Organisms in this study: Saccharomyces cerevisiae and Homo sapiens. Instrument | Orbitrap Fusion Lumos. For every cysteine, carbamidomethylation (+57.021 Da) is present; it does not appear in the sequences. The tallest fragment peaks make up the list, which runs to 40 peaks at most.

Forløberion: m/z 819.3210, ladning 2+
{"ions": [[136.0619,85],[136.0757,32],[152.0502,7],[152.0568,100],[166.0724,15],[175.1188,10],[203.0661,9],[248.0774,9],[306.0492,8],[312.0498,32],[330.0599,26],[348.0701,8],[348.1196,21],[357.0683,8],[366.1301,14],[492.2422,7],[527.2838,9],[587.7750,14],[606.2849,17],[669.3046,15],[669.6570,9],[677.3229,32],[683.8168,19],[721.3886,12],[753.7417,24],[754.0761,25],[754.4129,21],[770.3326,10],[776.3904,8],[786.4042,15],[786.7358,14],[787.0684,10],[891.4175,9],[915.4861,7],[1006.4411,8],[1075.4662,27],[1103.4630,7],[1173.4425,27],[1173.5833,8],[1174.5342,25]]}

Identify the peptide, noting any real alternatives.
DSYVS(ph)DDVANSTER
Match confidence: 99%
Next best: -

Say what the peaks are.
136.0757: imm(Y) | 175.1188: y1 | 203.0661: b2 | 348.1196: b3-H2O | 366.1301: b3 | 492.2422: y4 | 587.7750: y11-H3PO4++ | 606.2849: y5 | 669.3046: y12-H3PO4++ | 677.3229: y6 | 770.3326: precursor-H3PO4++ | 776.3904: y7 | 891.4175: y8 | 1006.4411: y9 | 1075.4662: y10-H3PO4 | 1173.4425: y10 | 1174.5342: y11-H3PO4

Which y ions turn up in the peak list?
y1, y4, y5, y6, y7, y8, y9 and y10.

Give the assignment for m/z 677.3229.
m/z: 677.3229 | Ion: y6 | Description: the last 6 residues (ANSTER), charge 1+

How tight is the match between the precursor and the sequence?
We calculate m/z 819.3200, so the error is +1.3 ppm.